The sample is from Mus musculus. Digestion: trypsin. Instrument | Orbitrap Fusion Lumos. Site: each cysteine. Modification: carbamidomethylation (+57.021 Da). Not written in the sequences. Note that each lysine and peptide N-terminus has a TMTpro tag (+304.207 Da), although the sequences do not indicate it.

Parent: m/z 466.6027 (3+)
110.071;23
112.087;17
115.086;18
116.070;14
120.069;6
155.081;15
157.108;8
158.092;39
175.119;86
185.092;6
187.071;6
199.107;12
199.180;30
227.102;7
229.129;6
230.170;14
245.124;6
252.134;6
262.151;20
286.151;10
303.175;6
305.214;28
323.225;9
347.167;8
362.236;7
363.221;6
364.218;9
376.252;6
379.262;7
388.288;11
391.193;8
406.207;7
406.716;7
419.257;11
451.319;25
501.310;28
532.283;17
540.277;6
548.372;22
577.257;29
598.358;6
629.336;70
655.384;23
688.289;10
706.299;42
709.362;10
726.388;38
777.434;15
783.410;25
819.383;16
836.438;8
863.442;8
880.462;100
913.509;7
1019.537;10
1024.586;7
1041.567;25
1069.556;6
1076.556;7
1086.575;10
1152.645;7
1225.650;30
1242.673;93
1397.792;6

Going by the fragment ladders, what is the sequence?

Precursor at m/z 466.6027 and 3+, hence neutral mass 1396.786 Da.

Stepping through the y ions from the C-terminus, beginning from water plus a proton (19.018):
y1 175.119: +156.101 = R
y 303.175: +128.056 = a gap that could be Q, or A + G
y 532.283: +229.108 = a gap that could be Q + T
y 629.336: +97.053 = P
y 726.388: +97.052 = P
y 783.410: +57.022 = G
y 880.462: +97.052 = P
The whole peptide (MH+) lies 517.33 above the last y ion, matching a gap that could be G + R, or N + V, after taking off the terminal +304.21

With a proton (1.007) as the starting point, the b ladder from the N-terminus reads:
b1 362.236: +361.229 = G with the terminal +304.21
b 1024.586: +662.350 = a gap, left open
b 1152.645: +128.059 = a gap that could be Q, or A + G
What is left from the last b ion to MH+ less water: 227.14 = a gap that could be A + R, or L/I + N, or Q + V

From b 362.236, y 880.462 and the neutral mass: 156.10 = R
From b 1024.586, y 532.283 and the neutral mass: 158.07 = a gap that could be A + S, or G + T
From b 1024.586, y 303.175 and the neutral mass: 71.04 = A
From b 1152.645, y 303.175 and the neutral mass: 57.02 = G
From b 1152.645, y 175.119 and the neutral mass: 71.04 = A

Sequence with mass gaps: GRPGPP[gap 158.07]AGAR.

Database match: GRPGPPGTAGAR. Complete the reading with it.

GT weighs 158.069, for the gap of 158.07.
The peptide's calculated mass is 1396.786 Da.

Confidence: firm, 99%
Peak annotations: immonium R-NH3 = 112.087; int. PG = 155.081; y1-H2O = 157.108; y1-NH3 = 158.092; y1 = 175.119; y2-NH3 = 229.129; int. PGP = 252.134; y3-NH3 = 286.151; y3 = 303.175; whole tag = 305.214; b1 = 362.236; int. PGPPG = 406.207; b2-NH3 = 501.310; y6 = 532.283; b3-NH3 = 598.358; y7 = 629.336; b4-NH3 = 655.384; y8-NH3 = 709.362; y8 = 726.388; y9 = 783.410; y10-NH3 = 863.442; y10 = 880.462; y11-NH3 = 1019.537; b8 = 1024.586; b10 = 1152.645; parent = 1397.792